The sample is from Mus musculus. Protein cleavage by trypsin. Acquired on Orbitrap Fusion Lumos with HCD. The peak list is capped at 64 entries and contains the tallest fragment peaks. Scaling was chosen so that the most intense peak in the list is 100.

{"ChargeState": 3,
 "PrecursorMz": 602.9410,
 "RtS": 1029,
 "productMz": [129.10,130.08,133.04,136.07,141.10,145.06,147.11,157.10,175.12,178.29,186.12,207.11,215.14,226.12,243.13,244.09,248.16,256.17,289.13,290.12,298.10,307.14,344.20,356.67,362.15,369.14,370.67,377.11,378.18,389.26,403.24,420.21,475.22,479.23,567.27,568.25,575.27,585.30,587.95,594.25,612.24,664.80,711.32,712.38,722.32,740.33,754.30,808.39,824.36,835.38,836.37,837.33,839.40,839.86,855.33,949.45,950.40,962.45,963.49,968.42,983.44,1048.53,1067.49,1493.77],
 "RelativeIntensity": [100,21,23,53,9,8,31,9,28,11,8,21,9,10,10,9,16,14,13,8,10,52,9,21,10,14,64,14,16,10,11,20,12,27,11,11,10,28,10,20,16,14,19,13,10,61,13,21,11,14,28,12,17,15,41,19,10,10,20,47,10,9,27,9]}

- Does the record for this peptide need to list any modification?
  Yes, the peptide carries carbamidomethylation on C12 and carbamidomethylation on C16.

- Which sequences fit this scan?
  KGSGGSEHVLTC[+57.0215]DTAC[+57.0215]K
Confidence: confident, 99%

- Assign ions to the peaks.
  129.10 [y1-H2O] | 370.67 [b8^2] | 740.33 [b8] | 307.14 [y2] | 968.42 [y8] | 855.33 [y7] | 147.11 [y1] | 1067.49 [y9] | 479.23 [y4] | 133.04 [immonium C(cam)] | 130.08 [y1-NH3] | 594.25 [y5] | 420.21 [b9^2] | 839.40 [b9] | 378.18 [y3] | 839.86 [y16^2] | 377.11 [internal TC[+57.0215]D] | 369.14 [y6-NH3^2] | 664.80 [b13^2] | 289.13 [y2-H2O] | 837.33 [y7-H2O] | 950.40 [y8-H2O] | 362.15 [b8-NH3^2] | 722.32 [b8-H2O] | 215.14 [internal LT] | 186.12 [b2] | 290.12 [y2-NH3] | 145.06 [internal GS]

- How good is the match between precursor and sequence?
  Theoretical m/z = 602.9418, thus error = -1.4 ppm.

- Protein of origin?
  Transmembrane protein 214 (Tmem214, Q8BM55), residues 453 to 469.

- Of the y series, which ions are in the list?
  y1, y2, y3, y4, y5, y7, y8, y9 and y16.